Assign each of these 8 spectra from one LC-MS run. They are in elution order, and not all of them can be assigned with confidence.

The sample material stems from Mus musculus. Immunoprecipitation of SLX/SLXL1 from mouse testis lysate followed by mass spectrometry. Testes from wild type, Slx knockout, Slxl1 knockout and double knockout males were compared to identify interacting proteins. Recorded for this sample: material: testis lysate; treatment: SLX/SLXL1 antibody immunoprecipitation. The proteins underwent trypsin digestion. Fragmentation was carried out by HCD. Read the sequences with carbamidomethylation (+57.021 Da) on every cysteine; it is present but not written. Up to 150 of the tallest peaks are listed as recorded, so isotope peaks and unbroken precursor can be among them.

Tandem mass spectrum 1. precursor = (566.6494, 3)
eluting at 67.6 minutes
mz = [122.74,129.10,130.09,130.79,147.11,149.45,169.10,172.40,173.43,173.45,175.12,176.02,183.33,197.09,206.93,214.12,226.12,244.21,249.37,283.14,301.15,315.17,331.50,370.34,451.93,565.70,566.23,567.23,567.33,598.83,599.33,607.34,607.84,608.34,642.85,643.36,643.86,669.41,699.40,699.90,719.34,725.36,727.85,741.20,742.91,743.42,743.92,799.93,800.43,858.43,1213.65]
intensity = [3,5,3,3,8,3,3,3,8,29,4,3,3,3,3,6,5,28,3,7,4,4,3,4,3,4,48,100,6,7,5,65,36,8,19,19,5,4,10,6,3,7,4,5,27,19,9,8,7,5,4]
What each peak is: int. AP 169.10 | y1 175.12 | b2-NH3 197.09 | b2 214.12 | int. APG 226.12 | b3-H2O 283.14 | b3 301.15 | int. NSL 315.17 | y12-NH3^2 598.83 | y12-NH3^2 13C 599.33 | y12^2 607.34 | y12^2 13C 607.84 | y12^2 13C2 608.34 | y13^2 642.85 | y13^2 13C 643.36 | y13^2 13C2 643.86 | y14^2 699.40 | y14^2 13C 699.90 | y15^2 742.91 | y15^2 13C 743.42 | y15^2 13C2 743.92 | y16^2 799.93 | y16^2 13C 800.43
Candidate: VNSLAPGAISGTEGLRR
Confidence: fairly high
Competing matches: none close
Precursor error: +2.6 ppm
Taxon: Mus musculus

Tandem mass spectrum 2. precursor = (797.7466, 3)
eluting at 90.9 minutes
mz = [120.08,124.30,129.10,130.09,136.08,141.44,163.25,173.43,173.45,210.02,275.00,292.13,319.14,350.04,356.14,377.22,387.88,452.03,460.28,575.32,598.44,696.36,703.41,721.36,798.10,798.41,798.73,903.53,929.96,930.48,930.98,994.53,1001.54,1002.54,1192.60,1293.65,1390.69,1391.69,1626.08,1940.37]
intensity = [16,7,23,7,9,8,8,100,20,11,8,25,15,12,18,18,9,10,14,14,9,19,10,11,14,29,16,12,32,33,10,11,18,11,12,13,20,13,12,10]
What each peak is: immonium Y 136.08 | b3 292.13 | int. PEE 356.14 | y4 460.28 | y5 575.32 | y6 703.41 | y8 903.53 | y16^2 929.96 | b9 1001.54 | b9 13C 1002.54 | y10 1192.60 | y11 1293.65 | y12 1390.69 | y12 13C 1391.69
Candidate: YAGLKPEELPTCESLKDTIAR
Confidence: fairly high
Competing matches: none close
Precursor error: +1.2 ppm
Taxon: Mus musculus

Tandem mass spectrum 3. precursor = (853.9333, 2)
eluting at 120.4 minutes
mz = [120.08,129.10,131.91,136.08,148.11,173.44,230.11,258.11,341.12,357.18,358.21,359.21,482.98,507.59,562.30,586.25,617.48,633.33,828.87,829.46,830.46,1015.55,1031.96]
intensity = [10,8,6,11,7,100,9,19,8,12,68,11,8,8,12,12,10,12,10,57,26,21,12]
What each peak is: immonium F 120.08 | y1-H2O 129.10 | immonium Y 136.08 | a2 230.11 | b2 258.11 | b3 357.18 | y4 358.21 | y4 13C 359.21 | y6 562.30 | y7 633.33 | y9 829.46
Candidate: QEVYTAWPVAGFPGGK
Confidence: fairly high
Competing matches: none close
Precursor error: +3.3 ppm
Taxon: Mus musculus

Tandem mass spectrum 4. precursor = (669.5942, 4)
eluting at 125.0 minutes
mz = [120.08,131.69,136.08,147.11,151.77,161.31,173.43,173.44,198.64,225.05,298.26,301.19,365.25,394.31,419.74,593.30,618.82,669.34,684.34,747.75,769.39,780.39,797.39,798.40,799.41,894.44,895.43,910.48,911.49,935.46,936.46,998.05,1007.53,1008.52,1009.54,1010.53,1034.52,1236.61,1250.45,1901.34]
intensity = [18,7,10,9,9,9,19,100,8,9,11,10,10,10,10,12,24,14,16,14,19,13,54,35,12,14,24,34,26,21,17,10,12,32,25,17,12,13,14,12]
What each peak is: immonium F 120.08 | immonium Y 136.08 | y1 147.11 | b5 593.30 | y11^2 618.82 | y12^2 684.34 | y14^2 769.39 | y7-H2O 780.39 | b7 797.39 | b8 910.48 | b8 13C 911.49 | y8 935.46 | y8 13C 936.46 | b9 1009.54 | y9 1034.52 | y11 1236.61
Candidate: VIHENFGIVEGLMTTVHSYTATQK
Confidence: fairly high
Competing matches: none close
Precursor error: +1.9 ppm
Taxon: Mus musculus

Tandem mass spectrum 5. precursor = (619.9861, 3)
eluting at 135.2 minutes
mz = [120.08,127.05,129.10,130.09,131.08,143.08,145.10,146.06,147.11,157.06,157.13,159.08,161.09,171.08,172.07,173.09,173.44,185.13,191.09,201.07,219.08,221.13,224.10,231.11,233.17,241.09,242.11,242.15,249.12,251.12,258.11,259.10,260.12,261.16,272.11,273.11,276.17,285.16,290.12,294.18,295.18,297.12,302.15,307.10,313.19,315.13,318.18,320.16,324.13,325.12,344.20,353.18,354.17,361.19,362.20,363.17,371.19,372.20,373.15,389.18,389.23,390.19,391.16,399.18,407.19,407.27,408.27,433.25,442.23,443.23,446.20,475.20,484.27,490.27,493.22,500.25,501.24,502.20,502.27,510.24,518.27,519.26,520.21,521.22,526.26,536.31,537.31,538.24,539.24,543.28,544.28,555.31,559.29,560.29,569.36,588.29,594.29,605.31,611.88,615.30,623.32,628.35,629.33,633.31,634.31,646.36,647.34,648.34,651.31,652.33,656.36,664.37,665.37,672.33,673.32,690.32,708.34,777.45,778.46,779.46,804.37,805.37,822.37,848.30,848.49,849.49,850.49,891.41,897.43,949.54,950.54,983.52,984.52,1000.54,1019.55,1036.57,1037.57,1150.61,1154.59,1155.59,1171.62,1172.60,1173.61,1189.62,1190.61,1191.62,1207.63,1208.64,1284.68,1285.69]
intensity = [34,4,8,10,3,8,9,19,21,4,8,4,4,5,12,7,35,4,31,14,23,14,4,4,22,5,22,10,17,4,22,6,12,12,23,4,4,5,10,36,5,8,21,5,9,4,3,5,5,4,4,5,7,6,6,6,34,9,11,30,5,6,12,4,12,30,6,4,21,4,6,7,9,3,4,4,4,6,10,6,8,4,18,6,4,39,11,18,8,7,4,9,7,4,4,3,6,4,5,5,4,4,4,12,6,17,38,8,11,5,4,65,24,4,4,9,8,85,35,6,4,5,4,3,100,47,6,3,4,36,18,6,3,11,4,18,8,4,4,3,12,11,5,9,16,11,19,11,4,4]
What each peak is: immonium F 120.08 | y1-H2O 129.10 | y1-NH3 130.09 | int. SA-CO 131.08 | int. AT-CO 145.10 | y1 147.11 | int. AI-CO 157.13 | int. SA 159.08 | int. GN 172.07 | int. AT 173.09 | int. AI 185.13 | a2 191.09 | b2-H2O 201.07 | b2 219.08 | int. TF-CO 221.13 | int. TF-H2O 231.11 | int. FI-CO 233.17 | int. GNS-H2O 241.09 | int. SAT-H2O 242.11 | int. TF 249.12 | int. QE 258.11 | int. GNS 259.10 | int. SAT 260.12 | int. FI 261.16 | b3-H2O 272.11 | b3-H2O 13C 273.11 | y2-H2O 276.17 | int. IGN 285.16 | b3 290.12 | y2 294.18 | y2 13C 295.18 | int. ATF-H2O 302.15 | int. AIQ 313.19 | int. FIG 318.18 | int. ATF 320.16 | int. IQE-H2O 353.18 | a4 363.17 | int. IQE 371.19 | int. IQE 13C 372.20 | b4-H2O 373.15 | y6^2 389.23 | b4 391.16 | int. SATF 407.19 | y3 407.27 | y3 13C 408.27 | int. ATFI 433.25 | int. AIQE 442.23 | int. AIQE 13C 443.23 | int. IQEL 484.27 | a5 510.24 | y4 536.31 | y4 13C 537.31 | b5 538.24 | b5 13C 539.24 | a6 623.32 | b6-H2O 633.31 | b6-H2O 13C 634.31 | y5-H2O 646.36 | y5-NH3 647.34 | y5-NH3 13C 648.34 | b6 651.31 | y5 664.37 | y5 13C 665.37 | b7-H2O 690.32 | b7 708.34 | y6 777.45 | y6 13C 778.46 | y6 13C2 779.46 | b8-H2O 804.37 | b8 822.37 | y7 848.49 | y7 13C 849.49 | y7 13C2 850.49 | b9-H2O 891.41 | y8 949.54 | y8 13C 950.54 | y9-NH3 1019.55 | y9 1036.57 | y9 13C 1037.57 | y10 1150.61 | y11-H2O 1189.62 | y11-NH3 1190.61 | y11-NH3 13C 1191.62 | y11 1207.63 | y11 13C 1208.64
Candidate: MSATFIGNSTAIQELFK
Confidence: fairly high
Competing matches: M[Oxidation]AATFIGNSTAIQELFK - very low
The fragments do not clearly separate these candidates.
Precursor error: +1.2 ppm

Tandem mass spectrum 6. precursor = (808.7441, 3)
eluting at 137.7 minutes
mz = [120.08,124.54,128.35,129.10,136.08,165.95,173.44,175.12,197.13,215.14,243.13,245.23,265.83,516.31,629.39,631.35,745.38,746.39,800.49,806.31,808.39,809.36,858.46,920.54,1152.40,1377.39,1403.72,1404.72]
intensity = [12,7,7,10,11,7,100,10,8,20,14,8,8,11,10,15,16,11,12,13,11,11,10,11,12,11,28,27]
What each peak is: immonium F 120.08 | immonium Y 136.08 | y1 175.12 | a2 215.14 | b2 243.13 | y4 516.31 | y5 631.35 | y6 745.38 | y6 13C 746.39 | y7 858.46 | y12 1403.72 | y12 13C 1404.72
Candidate: ELLVDCYKPTEAFINDLLDR
Confidence: fairly high
Competing matches: none close
Precursor error: +2.6 ppm
Taxon: Mus musculus

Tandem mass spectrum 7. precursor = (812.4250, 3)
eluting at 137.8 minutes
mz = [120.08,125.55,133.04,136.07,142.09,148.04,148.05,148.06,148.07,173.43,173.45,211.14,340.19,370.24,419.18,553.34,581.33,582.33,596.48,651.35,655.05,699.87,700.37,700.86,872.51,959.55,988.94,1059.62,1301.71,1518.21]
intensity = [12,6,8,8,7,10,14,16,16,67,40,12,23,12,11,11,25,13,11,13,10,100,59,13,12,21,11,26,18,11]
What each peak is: int. PLE 340.19 | int. PLEAGI 581.33 | int. PLEAGI 13C 582.33 | y11^2 651.35 | y12^2 699.87 | y12^2 13C 700.37 | y7 872.51 | y8 959.55
Candidate: LMPLEAGIPDPPNMSEELIQLK
Confidence: low
Competing matches: none close

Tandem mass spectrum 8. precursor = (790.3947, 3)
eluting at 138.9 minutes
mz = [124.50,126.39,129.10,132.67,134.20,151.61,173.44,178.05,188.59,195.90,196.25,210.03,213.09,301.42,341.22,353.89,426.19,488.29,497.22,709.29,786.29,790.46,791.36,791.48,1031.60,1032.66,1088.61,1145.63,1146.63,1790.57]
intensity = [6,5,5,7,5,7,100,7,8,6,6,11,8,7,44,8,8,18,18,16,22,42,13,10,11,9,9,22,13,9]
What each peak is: y1-H2O 129.10 | y3 341.22 | y4 488.29 | int. PPCAA 497.22 | b7 786.29 | y9 1031.60 | y10 1088.61 | y11 1145.63 | y11 13C 1146.63
Candidate: ECPPCAAPDLLGGPSVFIFPPK
Confidence: fairly high
Competing matches: none close
Precursor error: +1.1 ppm